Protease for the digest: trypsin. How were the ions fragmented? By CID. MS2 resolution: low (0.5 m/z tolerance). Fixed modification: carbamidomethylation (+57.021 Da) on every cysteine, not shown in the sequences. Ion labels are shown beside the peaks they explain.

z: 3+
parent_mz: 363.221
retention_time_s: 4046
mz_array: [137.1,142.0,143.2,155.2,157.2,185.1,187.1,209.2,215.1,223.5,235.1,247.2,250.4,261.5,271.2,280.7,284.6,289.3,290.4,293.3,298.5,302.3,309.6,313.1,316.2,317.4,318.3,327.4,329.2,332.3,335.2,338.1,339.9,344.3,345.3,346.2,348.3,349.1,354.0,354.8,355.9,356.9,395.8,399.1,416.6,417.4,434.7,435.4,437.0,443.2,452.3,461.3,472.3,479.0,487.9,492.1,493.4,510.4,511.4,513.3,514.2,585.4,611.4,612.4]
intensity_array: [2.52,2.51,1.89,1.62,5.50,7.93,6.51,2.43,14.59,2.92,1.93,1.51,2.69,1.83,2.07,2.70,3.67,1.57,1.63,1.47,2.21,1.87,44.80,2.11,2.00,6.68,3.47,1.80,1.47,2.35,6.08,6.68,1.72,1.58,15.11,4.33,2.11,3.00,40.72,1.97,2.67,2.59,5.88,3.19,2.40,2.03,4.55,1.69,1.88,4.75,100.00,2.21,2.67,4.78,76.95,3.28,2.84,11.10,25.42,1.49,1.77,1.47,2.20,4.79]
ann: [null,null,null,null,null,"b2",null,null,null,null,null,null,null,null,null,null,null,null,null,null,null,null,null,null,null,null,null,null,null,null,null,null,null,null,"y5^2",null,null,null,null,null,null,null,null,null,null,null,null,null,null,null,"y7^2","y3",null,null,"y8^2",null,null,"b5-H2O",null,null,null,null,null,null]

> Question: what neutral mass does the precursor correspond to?
First m/z − 1.00728, then × 3: 1086.641 Da.

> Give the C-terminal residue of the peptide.
K, that is, lysine.

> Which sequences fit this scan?
IALTEVWKK (prob. 0.99)

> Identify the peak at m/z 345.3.
The ion observed at m/z 345.3 is y5^2. It represents the last 5 residues (EVWKK), charge 2+.

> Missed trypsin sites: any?
1, on the C-terminal side of K8.

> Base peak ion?
m/z 452.3 corresponds to y7^2, i.e. the last 7 residues (LTEVWKK), charge 2+.

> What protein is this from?
Formate--tetrahydrofolate ligase (fhs, A6QHR5), residues 403 to 411.